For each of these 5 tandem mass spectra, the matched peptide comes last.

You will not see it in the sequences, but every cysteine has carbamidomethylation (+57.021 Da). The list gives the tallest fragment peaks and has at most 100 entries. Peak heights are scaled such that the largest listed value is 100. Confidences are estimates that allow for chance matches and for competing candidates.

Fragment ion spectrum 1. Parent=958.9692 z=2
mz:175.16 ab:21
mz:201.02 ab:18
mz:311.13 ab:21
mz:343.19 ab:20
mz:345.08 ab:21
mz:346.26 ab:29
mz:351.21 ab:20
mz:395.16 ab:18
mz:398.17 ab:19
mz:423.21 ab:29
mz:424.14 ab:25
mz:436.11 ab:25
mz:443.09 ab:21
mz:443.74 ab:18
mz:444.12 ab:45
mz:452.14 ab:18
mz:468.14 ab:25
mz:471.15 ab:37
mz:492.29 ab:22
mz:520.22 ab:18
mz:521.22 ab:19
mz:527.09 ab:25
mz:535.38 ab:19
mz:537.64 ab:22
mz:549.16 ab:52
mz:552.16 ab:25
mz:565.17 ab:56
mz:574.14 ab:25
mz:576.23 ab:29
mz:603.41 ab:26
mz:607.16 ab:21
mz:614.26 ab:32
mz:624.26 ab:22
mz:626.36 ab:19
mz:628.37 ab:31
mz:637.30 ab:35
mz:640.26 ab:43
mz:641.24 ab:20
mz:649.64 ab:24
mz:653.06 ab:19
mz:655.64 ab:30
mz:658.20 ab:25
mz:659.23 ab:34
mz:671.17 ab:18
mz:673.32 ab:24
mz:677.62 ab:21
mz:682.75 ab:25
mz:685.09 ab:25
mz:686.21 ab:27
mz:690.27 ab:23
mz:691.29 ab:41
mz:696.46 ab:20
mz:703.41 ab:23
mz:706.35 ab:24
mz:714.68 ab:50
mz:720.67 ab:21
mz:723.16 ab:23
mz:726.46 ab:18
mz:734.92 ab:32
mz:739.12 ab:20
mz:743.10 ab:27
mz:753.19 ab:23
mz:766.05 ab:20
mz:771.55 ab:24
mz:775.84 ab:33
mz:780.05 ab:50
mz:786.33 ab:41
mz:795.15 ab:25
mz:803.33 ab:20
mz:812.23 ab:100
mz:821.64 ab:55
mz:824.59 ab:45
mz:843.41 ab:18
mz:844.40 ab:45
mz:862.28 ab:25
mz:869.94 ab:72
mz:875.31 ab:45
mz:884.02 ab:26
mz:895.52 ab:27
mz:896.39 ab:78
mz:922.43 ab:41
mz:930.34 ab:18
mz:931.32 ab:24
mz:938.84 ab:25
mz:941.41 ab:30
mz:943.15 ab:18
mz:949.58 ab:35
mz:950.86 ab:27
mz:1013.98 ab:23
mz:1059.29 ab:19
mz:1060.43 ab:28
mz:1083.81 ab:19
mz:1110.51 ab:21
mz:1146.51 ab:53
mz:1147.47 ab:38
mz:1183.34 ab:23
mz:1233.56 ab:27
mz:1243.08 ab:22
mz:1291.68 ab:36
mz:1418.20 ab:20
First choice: ISIDDNISQGSQENLQR
Confidence: 90%
Next best: none in contention
Molecular formula: C77H129N25O32
Explained intensity: 11%
Taxon: Trichodesmium erythraeum
Neutral mass: 1915.924 Da
Order not fixed by the main ion series: I1-S2, I3-N6, S8-Q9, G10-Q12, E13-Q16
Explained peaks:
1146.51  y10
640.26  b6-H2O
1147.47  y10 M+1
949.58  parent-H2O^2
659.23  y5
658.20  b6
931.32  y8
771.55  b7
175.16  y1
398.17  y3-H2O
201.02  b2

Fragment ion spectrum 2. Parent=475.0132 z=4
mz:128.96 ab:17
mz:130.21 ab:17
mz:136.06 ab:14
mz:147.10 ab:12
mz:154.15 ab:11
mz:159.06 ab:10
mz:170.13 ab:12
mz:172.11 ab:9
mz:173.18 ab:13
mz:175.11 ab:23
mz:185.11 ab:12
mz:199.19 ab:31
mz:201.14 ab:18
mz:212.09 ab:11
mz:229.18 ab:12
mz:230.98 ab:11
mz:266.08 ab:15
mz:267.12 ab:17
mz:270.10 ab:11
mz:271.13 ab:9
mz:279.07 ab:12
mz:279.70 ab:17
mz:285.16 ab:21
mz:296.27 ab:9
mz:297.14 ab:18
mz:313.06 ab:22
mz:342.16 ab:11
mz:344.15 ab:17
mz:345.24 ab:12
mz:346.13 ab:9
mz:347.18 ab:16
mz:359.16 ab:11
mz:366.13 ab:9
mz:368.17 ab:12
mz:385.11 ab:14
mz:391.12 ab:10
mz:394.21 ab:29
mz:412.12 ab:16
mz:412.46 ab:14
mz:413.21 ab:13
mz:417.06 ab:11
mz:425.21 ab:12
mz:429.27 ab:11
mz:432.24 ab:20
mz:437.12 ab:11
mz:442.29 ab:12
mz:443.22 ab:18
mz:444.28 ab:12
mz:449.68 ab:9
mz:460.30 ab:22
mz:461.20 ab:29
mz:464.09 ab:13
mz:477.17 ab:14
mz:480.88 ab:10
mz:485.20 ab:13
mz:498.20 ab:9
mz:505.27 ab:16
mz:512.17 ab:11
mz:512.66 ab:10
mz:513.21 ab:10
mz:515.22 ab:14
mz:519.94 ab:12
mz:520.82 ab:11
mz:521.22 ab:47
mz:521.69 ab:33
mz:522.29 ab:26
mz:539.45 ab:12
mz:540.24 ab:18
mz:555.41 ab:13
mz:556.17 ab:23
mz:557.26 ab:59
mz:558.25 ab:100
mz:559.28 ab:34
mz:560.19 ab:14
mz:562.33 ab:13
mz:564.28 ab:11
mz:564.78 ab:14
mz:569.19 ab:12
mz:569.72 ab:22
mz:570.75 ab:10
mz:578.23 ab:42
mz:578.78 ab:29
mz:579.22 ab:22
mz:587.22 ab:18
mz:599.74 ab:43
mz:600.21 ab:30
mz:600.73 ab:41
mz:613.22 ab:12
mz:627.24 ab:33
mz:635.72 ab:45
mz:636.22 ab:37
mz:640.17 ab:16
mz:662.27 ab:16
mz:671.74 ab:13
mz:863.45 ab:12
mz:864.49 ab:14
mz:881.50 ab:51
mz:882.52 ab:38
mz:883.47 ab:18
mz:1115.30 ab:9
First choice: LLDDFFHKPNLPTAIR
Confidence: 99%
Next best: none in contention
Molecular formula: C89H137N23O23
Explained intensity: 12%
Taxon: Trichodesmium erythraeum
Neutral mass: 1896.024 Da
Order not fixed by the main ion series: L1-D3, D4-H7, P9-P12, A14-I15
Explained peaks:
557.26  y5 or b9^2
881.50  y8
199.19  a2
175.11  y1
460.30  y4
505.27  y9^2
342.16  b3
359.16  y3

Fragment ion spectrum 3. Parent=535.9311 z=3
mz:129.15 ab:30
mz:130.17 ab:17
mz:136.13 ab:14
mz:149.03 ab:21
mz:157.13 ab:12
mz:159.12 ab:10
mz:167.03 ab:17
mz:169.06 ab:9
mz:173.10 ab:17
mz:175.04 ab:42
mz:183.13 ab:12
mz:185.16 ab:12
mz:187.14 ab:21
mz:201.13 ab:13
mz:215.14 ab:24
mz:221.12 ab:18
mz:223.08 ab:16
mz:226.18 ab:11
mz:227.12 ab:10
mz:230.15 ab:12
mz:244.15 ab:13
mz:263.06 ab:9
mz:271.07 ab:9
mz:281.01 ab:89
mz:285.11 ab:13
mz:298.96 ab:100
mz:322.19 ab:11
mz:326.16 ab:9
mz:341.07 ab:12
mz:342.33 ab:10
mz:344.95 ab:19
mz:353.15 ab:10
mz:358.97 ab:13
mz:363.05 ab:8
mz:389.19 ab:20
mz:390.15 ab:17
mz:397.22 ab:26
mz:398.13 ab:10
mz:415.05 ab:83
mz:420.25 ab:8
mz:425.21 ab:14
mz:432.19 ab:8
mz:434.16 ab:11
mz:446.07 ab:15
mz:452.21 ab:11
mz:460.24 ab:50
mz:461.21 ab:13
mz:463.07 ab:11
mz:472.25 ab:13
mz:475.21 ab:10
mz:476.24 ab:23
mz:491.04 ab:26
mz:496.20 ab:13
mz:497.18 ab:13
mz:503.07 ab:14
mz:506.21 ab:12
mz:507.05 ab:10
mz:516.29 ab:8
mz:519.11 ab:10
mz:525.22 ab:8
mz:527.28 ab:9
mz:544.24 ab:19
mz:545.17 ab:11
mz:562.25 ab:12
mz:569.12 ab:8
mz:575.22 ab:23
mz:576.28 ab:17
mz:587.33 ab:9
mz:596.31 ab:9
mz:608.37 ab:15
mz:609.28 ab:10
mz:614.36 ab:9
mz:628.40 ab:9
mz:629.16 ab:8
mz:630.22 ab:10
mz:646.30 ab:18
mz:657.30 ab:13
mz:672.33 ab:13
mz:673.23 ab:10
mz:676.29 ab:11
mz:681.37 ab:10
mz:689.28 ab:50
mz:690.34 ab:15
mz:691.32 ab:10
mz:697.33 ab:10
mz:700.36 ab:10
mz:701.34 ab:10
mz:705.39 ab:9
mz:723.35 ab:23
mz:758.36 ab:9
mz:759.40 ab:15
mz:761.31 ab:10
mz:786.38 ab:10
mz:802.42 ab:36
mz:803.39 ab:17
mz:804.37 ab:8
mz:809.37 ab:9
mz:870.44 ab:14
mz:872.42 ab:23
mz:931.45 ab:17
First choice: EAITM(+15.99)LEINDAVDR
Confidence: 99%
Next best: none in contention
Molecular formula: C66H112N18O26S
Explained intensity: 29%
Taxon: Trichodesmium erythraeum
Neutral mass: 1604.771 Da
Order not fixed by the main ion series: E1-A2, I3-T4, V12-D13
Explained peaks:
415.05  b4
689.28  y6
460.24  y4
175.04  y1
802.42  y7
397.22  b4-H2O
575.22  y5
389.19  y3
544.24  b5-H2O
803.39  y7 M+1
173.10  a2
931.45  y8
690.34  y6 M+1
201.13  b2
657.30  b6-H2O
461.21  y4 M+1
562.25  b5
398.13  b4-H2O M+1
596.31  y10^2
516.29  b9^2

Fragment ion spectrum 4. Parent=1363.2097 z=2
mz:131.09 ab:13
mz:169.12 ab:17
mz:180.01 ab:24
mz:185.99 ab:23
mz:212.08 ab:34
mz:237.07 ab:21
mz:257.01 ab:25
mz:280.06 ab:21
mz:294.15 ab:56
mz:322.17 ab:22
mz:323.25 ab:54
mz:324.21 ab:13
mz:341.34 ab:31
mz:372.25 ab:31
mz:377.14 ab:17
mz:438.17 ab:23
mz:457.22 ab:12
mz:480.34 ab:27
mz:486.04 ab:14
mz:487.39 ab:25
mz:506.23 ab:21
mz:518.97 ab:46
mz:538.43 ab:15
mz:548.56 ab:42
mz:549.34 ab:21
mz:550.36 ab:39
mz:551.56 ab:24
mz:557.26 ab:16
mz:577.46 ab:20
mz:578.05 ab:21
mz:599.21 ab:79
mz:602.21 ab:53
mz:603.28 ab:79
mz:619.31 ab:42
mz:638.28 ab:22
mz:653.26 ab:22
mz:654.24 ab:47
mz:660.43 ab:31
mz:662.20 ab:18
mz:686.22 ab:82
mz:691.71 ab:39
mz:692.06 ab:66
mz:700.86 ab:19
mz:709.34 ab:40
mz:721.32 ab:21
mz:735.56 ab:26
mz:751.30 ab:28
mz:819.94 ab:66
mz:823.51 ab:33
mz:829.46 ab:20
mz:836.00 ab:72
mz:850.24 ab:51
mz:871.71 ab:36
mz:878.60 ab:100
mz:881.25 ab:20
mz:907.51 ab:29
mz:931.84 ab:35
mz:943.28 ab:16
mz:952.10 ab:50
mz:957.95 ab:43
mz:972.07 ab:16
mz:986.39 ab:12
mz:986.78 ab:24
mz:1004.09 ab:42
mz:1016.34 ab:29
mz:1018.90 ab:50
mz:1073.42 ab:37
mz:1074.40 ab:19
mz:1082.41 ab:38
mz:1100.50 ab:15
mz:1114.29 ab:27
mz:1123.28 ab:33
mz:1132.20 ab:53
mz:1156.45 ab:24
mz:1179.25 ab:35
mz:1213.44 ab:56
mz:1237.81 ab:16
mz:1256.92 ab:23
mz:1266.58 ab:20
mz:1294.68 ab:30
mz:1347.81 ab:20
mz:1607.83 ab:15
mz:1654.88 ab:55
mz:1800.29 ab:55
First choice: QDPPVTIPYLYATYLLDYINPQK
Confidence: 90%
Next best: none in contention
Molecular formula: C130H193N27O37
Explained intensity: 12%
Taxon: Trichodesmium erythraeum
Neutral mass: 2724.405 Da
Order not fixed by the main ion series: Q1-P3, V5-T6, P8-T13, Y14-Y18, P21-K23
Explained peaks:
599.21  y5
323.25  b3-H2O
372.25  y3
341.34  b3
751.30  b7
257.01  y2-H2O
438.17  b4
638.28  b6
1266.58  y10
486.04  y4

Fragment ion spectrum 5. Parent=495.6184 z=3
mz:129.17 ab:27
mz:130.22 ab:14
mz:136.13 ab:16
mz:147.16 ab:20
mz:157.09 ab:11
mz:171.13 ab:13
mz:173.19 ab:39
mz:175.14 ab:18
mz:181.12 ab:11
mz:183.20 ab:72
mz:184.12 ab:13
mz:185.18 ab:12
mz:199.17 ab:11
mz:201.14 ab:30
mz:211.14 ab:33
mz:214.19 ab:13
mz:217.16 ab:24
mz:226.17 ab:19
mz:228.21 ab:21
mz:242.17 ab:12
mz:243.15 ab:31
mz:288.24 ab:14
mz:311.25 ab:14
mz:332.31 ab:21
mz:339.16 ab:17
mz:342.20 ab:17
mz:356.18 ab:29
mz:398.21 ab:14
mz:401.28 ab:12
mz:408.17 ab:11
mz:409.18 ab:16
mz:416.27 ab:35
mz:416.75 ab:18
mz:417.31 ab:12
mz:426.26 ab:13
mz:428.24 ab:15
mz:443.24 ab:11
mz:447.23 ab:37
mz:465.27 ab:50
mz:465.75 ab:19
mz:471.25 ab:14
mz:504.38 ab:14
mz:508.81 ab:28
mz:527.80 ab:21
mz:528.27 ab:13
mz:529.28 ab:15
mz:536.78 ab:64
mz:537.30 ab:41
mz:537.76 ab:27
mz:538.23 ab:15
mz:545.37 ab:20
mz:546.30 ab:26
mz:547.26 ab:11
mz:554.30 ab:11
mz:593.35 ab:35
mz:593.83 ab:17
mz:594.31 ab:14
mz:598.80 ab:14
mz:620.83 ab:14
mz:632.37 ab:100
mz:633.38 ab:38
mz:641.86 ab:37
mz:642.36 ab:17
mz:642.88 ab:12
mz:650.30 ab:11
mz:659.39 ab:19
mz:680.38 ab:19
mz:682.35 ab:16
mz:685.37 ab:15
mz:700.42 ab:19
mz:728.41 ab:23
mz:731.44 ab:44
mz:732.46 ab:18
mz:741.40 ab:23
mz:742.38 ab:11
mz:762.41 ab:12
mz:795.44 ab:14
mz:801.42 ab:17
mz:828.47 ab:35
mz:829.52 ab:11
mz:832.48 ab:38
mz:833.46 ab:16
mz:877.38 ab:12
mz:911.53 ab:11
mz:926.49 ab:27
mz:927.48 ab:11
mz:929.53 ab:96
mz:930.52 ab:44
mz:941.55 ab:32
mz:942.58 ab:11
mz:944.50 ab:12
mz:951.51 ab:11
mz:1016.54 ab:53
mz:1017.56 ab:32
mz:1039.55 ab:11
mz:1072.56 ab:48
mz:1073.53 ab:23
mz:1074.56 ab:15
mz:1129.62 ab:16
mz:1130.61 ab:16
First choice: INQLSPTVSEIRK
Confidence: 99%
Next best: none in contention
Molecular formula: C64H113N19O21
Explained intensity: 34%
Taxon: Trichodesmium erythraeum
Neutral mass: 1483.833 Da
Order not fixed by the main ion series: I1-N2, I11-R12
Explained peaks:
632.37  y5
929.53  y8
1016.54  y9
465.27  y8^2
731.44  y6
930.52  y8 M+1
633.38  y5 M+1
832.48  y7
416.27  y3
211.14  b2-NH3
1017.56  y9 M+1
356.18  b3
508.81  y9^2
228.21  b2
147.16  y1
545.37  y4
732.46  y6 M+1
416.75  y7^2
339.16  b3-NH3
1129.62  y10
833.46  y7 M+1
528.27  y4-NH3 or a5

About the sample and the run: The sample was sourced from Trichodesmium erythraeum IMS101. The sample: strain: IMS101. Peptides were generated by digestion with trypsin. The mass spectrometer was Orbitrap Fusion. Fragment masses are of low resolution, good to about 0.5 m/z.